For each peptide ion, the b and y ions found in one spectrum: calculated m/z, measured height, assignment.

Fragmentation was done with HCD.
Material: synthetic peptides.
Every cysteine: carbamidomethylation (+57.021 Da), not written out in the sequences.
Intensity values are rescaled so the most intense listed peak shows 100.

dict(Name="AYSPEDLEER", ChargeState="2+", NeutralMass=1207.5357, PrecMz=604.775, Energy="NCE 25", mz_array=[175.119, 235.108, 304.162, 322.140, 433.204, 444.209, 487.725, 546.288, 569.257, 661.315, 790.358, 887.411, 974.443], intensity_array=[2, 47, 6, 29, 5, 100, 90, 6, 2, 10, 10, 71, 58], ann=["y1+", "b2+", "y2+", "b3+", "y3+", "y7++", "y8++", "y4+", "y9++", "y5+", "y6+", "y7+", "y8+"])

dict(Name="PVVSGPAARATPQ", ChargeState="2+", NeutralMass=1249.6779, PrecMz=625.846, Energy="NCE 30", mz_array=[147.076, 197.128, 244.129, 296.197, 345.177, 383.229, 406.225, 440.250, 504.285, 527.786, 552.812, 643.352, 714.389, 811.442, 868.464, 955.496, 1007.563, 1054.564, 1153.632], intensity_array=[56, 100, 64, 36, 2, 13, 4, 7, 3, 5, 2, 4, 3, 45, 45, 87, 20, 85, 10], ann=["y1+", "b2+", "y2+", "b3+", "y3+", "b4+", "y8++", "b5+", "b11++", "y11++", "b12++", "y6+", "y7+", "y8+", "y9+", "y10+", "b11+", "y11+", "y12+"])

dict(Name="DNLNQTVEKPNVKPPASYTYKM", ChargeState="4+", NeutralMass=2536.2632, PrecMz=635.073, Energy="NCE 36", mz_array=[150.058, 230.077, 278.153, 343.161, 441.217, 457.204, 480.728, 529.255, 541.957, 542.264, 593.302, 611.655, 617.994, 627.310, 651.677, 694.363, 732.377, 748.384, 770.072, 792.360, 812.432, 876.953, 926.487, 960.450, 977.011, 1057.502, 1185.597], intensity_array=[24, 100, 28, 10, 6, 4, 6, 45, 1, 9, 3, 3, 13, 4, 9, 3, 1, 15, 4, 7, 10, 3, 6, 9, 4, 33, 3], ann=["y1+", "b2+", "y2+", "b3+", "y3+", "b4+", "y8++", "y9++", "y14+++", "y4+", "y10++", "b17+++", "y16+++", "b11++", "y17+++", "y18+++", "y19+++", "y13++", "y20+++", "y6+", "y14++", "y15++", "y16++", "y8+", "y17++", "y9+", "y10+"])

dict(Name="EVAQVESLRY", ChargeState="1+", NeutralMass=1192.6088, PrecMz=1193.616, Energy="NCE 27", mz_array=[229.118, 338.182, 428.214, 527.282, 538.298, 656.325, 743.357, 856.441, 1012.542, 1064.573], intensity_array=[11, 12, 33, 17, 92, 12, 14, 10, 100, 61], ann=["b2+", "y2+", "b4+", "b5+", "y4+", "b6+", "b7+", "b8+", "b9+", "y9+"])

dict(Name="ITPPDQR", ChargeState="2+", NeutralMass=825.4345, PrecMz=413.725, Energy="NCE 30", mz_array=[175.119, 215.139, 258.132, 303.178, 306.659, 357.182, 418.204, 515.257, 612.310, 713.358], intensity_array=[2, 13, 8, 33, 100, 1, 4, 36, 58, 3], ann=["y1+", "b2+", "y4++", "y2+", "y5++", "y6++", "y3+", "y4+", "y5+", "y6+"])

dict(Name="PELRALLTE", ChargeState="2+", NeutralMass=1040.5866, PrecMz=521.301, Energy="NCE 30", mz_array=[148.060, 227.103, 248.648, 249.108, 284.166, 340.187, 340.708, 362.192, 397.250, 447.774, 496.288, 546.313, 567.325, 680.409, 702.414, 793.493, 815.499, 894.541, 944.541], intensity_array=[54, 19, 1, 97, 2, 3, 38, 6, 39, 28, 7, 2, 5, 51, 7, 100, 32, 22, 20], ann=["y1+", "b2+", "b4++", "y2+", "b5++", "b3+", "b6++", "y3+", "b7++", "b8++", "b4+", "y5+", "b5+", "b6+", "y6+", "b7+", "y7+", "b8+", "y8+"])

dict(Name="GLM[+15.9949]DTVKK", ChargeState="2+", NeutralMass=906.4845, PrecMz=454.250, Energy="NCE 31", mz_array=[147.113, 171.113, 275.208, 318.148, 369.197, 374.276, 425.739, 433.175, 475.324, 534.223, 590.351, 737.386], intensity_array=[34, 43, 35, 8, 36, 10, 18, 5, 25, 6, 56, 100], ann=["y1+", "b2+", "y2+", "b3+", "y6++", "y3+", "y7++", "b4+", "y4+", "b5+", "y5+", "y6+"])

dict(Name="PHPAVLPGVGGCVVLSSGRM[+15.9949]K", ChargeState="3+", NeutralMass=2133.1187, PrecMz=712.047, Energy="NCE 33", mz_array=[147.113, 235.119, 385.221, 397.713, 403.209, 447.247, 502.277, 507.271, 571.792, 594.303, 615.361, 621.327, 633.818, 681.335, 711.863, 760.390, 769.436, 794.419, 816.932, 866.466, 868.504, 893.487, 950.511, 992.556, 1142.578, 1241.646, 1266.629, 1422.719, 1519.772], intensity_array=[5, 100, 2, 2, 1, 1, 6, 2, 5, 7, 13, 3, 3, 17, 14, 45, 6, 18, 12, 3, 5, 16, 21, 4, 3, 1, 8, 2, 17], ann=["y1+", "b2+", "b8++", "y7++", "b4+", "y8++", "b5+", "y4+", "b12++", "y5+", "b6+", "b13++", "y12++", "y6+", "y14++", "y15++", "b8+", "y7+", "y16++", "y17++", "b9+", "y8+", "y19++", "y9+", "b12+", "b13+", "y12+", "y14+", "y15+"])